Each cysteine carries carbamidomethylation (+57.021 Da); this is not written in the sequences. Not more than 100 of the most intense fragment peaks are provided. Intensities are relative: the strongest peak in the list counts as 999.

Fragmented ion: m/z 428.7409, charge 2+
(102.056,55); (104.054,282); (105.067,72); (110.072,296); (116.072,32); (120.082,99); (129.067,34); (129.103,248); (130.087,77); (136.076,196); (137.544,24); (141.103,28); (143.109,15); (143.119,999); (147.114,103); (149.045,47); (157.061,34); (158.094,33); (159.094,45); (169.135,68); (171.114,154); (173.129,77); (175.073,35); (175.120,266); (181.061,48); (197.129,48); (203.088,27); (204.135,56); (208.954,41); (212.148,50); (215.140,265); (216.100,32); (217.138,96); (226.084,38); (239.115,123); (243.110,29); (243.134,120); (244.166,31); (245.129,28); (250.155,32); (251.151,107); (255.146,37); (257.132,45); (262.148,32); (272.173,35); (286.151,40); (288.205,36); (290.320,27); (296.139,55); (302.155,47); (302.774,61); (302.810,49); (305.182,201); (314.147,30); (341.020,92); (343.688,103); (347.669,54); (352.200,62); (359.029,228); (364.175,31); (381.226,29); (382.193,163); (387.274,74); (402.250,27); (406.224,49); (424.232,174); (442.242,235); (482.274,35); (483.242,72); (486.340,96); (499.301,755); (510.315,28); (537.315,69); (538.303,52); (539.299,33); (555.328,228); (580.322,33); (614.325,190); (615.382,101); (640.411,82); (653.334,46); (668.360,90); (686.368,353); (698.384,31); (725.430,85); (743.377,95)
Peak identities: [(147.114, "y1+"), (204.135, "y2+"), (305.182, "y3+"), (442.242, "y4+"), (555.328, "y5+"), (686.368, "y6+"), (343.688, "y6++"), (171.114, "b2+"), (302.155, "b3+"), (129.103, "y1-H2O+"), (130.087, "y1-NH3+"), (424.232, "y4-H2O+"), (537.315, "y5-H2O+"), (538.303, "y5-NH3+"), (668.360, "y6-H2O+"), (143.119, "a2+"), (352.200, "int. LHT"), (382.193, "int. MLH"), (483.242, "int. MLHT"), (104.054, "immonium M"), (110.072, "immonium H")]
Candidate: GLMLHTGK, firm
Formula: C37H65N11O10S
Theoretical neutral mass: 855.4637 Da
Precursor mass error: +4.2 ppm
Matched intensity: 45%
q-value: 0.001
Observed mass: 855.467 Da
Peptide ends: one end was not made by the enzyme
Residues the ladder does not order: G1-L2

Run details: The study covers Mus musculus and Rattus norvegicus. The enzyme used for digestion was trypsin. Fragmentation | HCD.